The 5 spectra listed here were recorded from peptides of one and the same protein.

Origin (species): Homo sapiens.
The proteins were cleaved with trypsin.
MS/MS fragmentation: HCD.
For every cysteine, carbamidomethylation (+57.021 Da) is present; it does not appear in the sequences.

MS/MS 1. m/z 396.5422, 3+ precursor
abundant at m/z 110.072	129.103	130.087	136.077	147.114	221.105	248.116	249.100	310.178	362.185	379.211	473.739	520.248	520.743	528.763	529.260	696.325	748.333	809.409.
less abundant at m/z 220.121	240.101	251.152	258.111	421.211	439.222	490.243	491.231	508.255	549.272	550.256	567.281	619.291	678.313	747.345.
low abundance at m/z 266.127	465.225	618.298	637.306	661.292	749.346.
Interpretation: IQHLEQEYK, probability 0.99
Explained peaks: 529.260 y8-NH3^2, 528.763 y8-H2O^2, 310.178 y2, 809.409 y6, 136.077 imm(Y), 379.211 b3, 129.103 y1-H2O, 147.114 y1, 696.325 y5, 362.185 b3-NH3, 473.739 y7^2, 110.072 imm(H), 130.087 y1-NH3, 550.256 y4-NH3, 567.281 y4, 421.211 y3-H2O, 508.255 int(QHLE), 549.272 y4-H2O, 251.152 int(HL), 258.111 int(EQ), 678.313 y5-H2O, 240.101 int(EQ-H2O), 439.222 y3, 266.127 int(QH), 465.225 y7-NH3^2

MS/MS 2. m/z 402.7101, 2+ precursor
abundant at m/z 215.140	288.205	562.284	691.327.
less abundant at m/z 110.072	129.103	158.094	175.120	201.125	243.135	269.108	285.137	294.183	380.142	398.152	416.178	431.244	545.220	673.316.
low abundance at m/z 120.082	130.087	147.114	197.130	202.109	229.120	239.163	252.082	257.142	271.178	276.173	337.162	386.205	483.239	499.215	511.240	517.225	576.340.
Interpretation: LEMHFK, probability 0.99
Explained peaks: 562.284 y4, 691.327 y5, 215.140 a2, 294.183 y2, 398.152 int(EMH), 431.244 y3, 243.135 b2, 416.178 int(MHF), 110.072 imm(H), 673.316 y5-H2O, 380.142 int(EMH-H2O), 129.103 y1-H2O, 545.220 int(EMHF), 147.114 y1, 120.082 imm(F), 276.173 y2-H2O, 130.087 y1-NH3, 337.162 y5-H2O^2, 511.240 b4, 483.239 a4

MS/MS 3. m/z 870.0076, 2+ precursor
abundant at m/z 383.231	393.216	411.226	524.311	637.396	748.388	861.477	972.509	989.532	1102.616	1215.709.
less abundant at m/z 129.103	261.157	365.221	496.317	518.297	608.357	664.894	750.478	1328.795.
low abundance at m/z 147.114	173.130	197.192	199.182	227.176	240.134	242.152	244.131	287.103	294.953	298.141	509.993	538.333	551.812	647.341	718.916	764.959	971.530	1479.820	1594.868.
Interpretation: (pyro)-QVSLLLIQITEKENK, probability 0.99
Explained peaks: 524.311 b5, 411.226 b4, 1102.616 y9, 637.396 b6, 989.532 y8, 1215.709 y10, 861.477 y7, 393.216 b4-H2O, 748.388 y6, 972.509 y8-NH3, 383.231 a4, 261.157 y2, 750.478 b7, 518.297 y4, 1328.795 y11, 496.317 a5, 608.357 y10^2, 664.894 y11^2, 129.103 y1-H2O, 551.812 y9^2, 227.176 int(LL), 298.141 b3, 647.341 y5, 199.182 int(LL-CO), 971.530 y8-H2O, 764.959 y13^2, 147.114 y1, 242.152 int(IQ), 244.131 y2-NH3

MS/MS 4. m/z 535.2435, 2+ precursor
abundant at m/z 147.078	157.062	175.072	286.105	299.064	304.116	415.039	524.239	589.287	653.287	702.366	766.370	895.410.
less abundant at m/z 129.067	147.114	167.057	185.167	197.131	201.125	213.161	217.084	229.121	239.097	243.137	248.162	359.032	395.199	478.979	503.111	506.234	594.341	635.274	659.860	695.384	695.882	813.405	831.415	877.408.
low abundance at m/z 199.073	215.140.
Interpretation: SSELEEM(ox)TK, probability 0.99
Explained peaks: 766.370 y6, 653.287 y5, 286.105 b3-H2O, 895.410 y7, 147.078 a2, 524.239 y4, 175.072 b2, 702.366 y6-CH4SO, 157.062 b2-H2O, 589.287 y5-CH4SO, 304.116 b3, 395.199 y3, 831.415 y7-CH4SO, 243.137 int(EL), 217.084 int(SE), 248.162 y2, 147.114 y1, 877.408 y7-H2O, 635.274 y5-H2O, 506.234 y4-H2O, 199.073 int(SE-H2O), 215.140 int(EL-CO)

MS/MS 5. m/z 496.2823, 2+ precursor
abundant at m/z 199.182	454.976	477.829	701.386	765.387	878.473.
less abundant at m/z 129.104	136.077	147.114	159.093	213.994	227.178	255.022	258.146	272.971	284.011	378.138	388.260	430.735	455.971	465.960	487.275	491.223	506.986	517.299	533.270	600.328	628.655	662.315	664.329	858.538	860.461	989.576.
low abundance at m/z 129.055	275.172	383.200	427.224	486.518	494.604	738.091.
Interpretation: ILTM(ox)ELQK, probability 0.99
Explained peaks: 765.387 y6, 199.182 a2, 701.386 y6-CH4SO, 878.473 y7, 227.178 b2, 430.735 y7-H2O^2, 487.275 precursor-H2O^2, 147.114 y1, 517.299 y4, 491.223 int(LTM(ox)E), 860.461 y7-H2O, 129.104 y1-H2O, 664.329 y5, 388.260 y3, 258.146 y2-NH3, 378.138 int(TM(ox)E), 383.200 y6^2, 275.172 y2

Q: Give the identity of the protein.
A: Synaptonemal complex protein 1 (SYCP1, Q15431).

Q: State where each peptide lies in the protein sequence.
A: LEMHFK (237-242), IQHLEQEYK (250-258), QVSLLLIQITEKENK (267-281), ILTMELQK (407-414), SSELEEMTK (416-424).

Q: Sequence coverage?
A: Covered: 47 of 976 residues = 5%.